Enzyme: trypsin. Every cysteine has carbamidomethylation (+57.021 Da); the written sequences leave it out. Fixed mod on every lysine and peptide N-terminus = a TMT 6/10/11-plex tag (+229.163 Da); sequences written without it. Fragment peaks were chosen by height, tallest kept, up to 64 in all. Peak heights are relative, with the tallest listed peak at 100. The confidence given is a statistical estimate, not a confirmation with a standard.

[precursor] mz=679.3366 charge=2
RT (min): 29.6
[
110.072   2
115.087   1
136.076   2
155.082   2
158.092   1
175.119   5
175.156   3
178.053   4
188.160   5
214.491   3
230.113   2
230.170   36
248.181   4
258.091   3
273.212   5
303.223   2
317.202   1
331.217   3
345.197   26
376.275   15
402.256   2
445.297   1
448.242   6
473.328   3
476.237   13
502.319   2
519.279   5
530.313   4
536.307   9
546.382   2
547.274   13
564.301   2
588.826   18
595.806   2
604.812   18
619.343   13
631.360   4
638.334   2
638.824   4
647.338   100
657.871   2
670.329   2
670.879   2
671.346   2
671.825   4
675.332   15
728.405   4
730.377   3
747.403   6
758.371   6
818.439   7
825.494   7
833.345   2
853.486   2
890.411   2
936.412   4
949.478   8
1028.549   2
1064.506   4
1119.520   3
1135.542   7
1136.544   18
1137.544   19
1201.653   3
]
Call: DMAQM(ox)CK, confident, 99%
Modifications: oxidation on M5
Chemical formula: C49[13C]8H98N12[15N]2O17S3
Calculated mass: 1356.6606 Da
Precursor mass error: -1.4 ppm
Intensity explained: 58%
Bonds covered: 6 of 6
Measured neutral mass: 1356.659 Da
Stretches of unproven order: none
Peak labels:
[
110.072   2 ?
115.087   1 ?
136.076   2 ?
155.082   2 ?
158.092   1 ?
175.119   5 ?
175.156   3 ?
178.053   4 ?
188.160   5 ?
214.491   3 ?
230.113   2 ?
230.170   36 tag ion
248.181   4 ?
258.091   3 ?
273.212   5 ?
303.223   2 ?
317.202   1 a1
331.217   3 ?
345.197   26 b1
376.275   15 y1
402.256   2 ?
445.297   1 ?
448.242   6 a2
473.328   3 ?
476.237   13 b2
502.319   2 ?
519.279   5 a3
530.313   4 ?
536.307   9 y2
546.382   2 ?
547.274   13 b3
564.301   2 ?
588.826   18 ?
595.806   2 ?
604.812   18 ?
619.343   13 y3-64
631.360   4 ?
638.334   2 ?
638.824   4 ?
647.338   100 a4
657.871   2 ?
670.329   2 parent-18^2+
670.879   2 ?
671.346   2 ?
671.825   4 ?
675.332   15 b4
728.405   4 ?
730.377   3 ?
747.403   6 y4-64
758.371   6 b5-64
818.439   7 y5-64
825.494   7 ?
833.345   2 ?
853.486   2 ?
890.411   2 ?
936.412   4 ?
949.478   8 y6-64
1028.549   2 ?
1064.506   4 ?
1119.520   3 ?
1135.542   7 ?
1136.544   18 ?
1137.544   19 ?
1201.653   3 ?
]
Another precursor seems to contribute: TAQTPGGTGALR (2+), giving 175.119 -> y1, 402.256 -> b2, 530.313 -> b3, 631.360 -> b4, 728.405 -> y8, 1028.549 -> y11